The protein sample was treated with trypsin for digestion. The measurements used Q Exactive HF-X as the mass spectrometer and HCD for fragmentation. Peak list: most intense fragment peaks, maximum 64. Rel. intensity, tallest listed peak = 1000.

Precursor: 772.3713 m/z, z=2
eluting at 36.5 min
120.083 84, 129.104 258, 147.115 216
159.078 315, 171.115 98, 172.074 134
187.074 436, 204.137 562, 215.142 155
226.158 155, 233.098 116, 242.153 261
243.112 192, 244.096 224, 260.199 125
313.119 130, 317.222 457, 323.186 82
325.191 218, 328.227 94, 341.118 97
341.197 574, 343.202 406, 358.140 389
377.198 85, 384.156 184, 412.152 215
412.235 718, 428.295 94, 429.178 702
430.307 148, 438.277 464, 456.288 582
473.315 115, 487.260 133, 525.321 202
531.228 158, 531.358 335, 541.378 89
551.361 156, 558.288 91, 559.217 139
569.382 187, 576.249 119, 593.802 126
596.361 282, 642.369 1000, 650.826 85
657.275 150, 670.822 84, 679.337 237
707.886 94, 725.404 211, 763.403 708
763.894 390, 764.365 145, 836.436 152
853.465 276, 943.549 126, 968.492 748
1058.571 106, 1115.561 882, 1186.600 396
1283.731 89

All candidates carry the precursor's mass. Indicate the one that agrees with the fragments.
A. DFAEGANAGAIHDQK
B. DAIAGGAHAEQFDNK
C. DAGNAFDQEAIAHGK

The answer is C.

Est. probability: 0.99
Fragment ions: Imm-F 120.08 | y1-H2O 129.10 | y1 147.12 | a2 159.08 | int GN 172.07 | b2 187.07 | y2 204.14 | int AGN 243.11 | b3 244.10 | y3-H2O 323.19 | y3 341.20 | b4 358.14 | b5-NH3 412.15 | y4 412.24 | b5 429.18 | y5 525.32 | y10^2 558.29 | b6-NH3 559.22 | b6 576.25 | y11^2 593.80 | y6 596.36 | y12^2 650.83 | y13-NH3^2 670.82 | y13^2 679.34 | y7 725.40 | y8-NH3 836.44 | y8 853.47 | y9 968.49 | y10 1115.56 | y11 1186.60